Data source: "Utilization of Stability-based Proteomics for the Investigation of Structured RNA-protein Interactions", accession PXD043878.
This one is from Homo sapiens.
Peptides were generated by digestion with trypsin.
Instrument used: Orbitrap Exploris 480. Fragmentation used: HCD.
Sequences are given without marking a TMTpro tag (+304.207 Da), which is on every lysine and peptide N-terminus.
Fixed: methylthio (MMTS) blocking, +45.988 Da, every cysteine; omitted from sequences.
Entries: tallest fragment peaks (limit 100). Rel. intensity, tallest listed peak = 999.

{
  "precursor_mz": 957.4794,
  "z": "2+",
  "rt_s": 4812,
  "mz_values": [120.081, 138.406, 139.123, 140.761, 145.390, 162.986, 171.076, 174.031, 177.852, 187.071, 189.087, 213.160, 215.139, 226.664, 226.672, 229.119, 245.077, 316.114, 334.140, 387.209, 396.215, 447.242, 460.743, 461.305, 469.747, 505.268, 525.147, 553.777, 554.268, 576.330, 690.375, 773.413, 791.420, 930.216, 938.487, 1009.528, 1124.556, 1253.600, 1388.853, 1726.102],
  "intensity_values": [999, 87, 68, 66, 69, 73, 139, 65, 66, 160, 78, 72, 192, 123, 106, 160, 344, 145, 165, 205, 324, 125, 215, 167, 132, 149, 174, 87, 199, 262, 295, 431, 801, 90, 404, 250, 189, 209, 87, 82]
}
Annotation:
  120.081 immonium F
  187.071 int(AD)
  189.087 y2-H2O+
  213.160 int(LV)
  229.119 int(VE)
  245.077 int(DE)
  316.114 int(ADE)
  334.140 int(FAD)
  461.305 b2+
  576.330 b3+
  690.375 b4+
  773.413 b5-H2O+
  791.420 b5+
  938.487 b6+
  1009.528 b7+
  1124.556 b8+
  1253.600 b9+
Candidate peptides:
1) GVDNTFADELVELST | very high
Theoretical neutral mass: 1912.9590 Da
Error: -7.7 ppm
Bonds covered: 8 of 14
Source protein: Complement component 1 Q subcomponent-binding protein, mitochondrial (C1QBP, Q07021)
Position in protein: 247-261
Organism: Homo sapiens